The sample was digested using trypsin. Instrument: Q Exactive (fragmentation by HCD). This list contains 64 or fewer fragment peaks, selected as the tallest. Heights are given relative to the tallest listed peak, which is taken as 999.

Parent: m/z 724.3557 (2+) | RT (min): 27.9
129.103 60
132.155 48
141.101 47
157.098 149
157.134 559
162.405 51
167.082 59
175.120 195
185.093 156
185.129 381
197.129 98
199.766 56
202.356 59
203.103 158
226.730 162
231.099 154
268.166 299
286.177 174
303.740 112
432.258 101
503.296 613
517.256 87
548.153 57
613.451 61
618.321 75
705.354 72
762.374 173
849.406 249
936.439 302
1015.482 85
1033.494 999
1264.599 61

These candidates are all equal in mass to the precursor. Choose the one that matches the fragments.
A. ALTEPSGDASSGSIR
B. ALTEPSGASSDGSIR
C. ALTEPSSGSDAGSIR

Candidate C.

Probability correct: 0.99
Identified fragments: 175.120 (y1) | 432.258 (y4) | 503.296 (y5) | 618.321 (y6) | 705.354 (y7) | 762.374 (y8) | 849.406 (y9) | 936.439 (y10) | 1033.494 (y11) | 517.256 (y11^2) | 185.129 (b2) | 286.177 (b3) | 1015.482 (y11-H2O) | 268.166 (b3-H2O) | 157.134 (a2) | 157.098 (internal PS-CO) | 167.082 (internal PS-H2O) | 185.093 (internal PS) | 203.103 (internal TE-CO) | 231.099 (internal TE)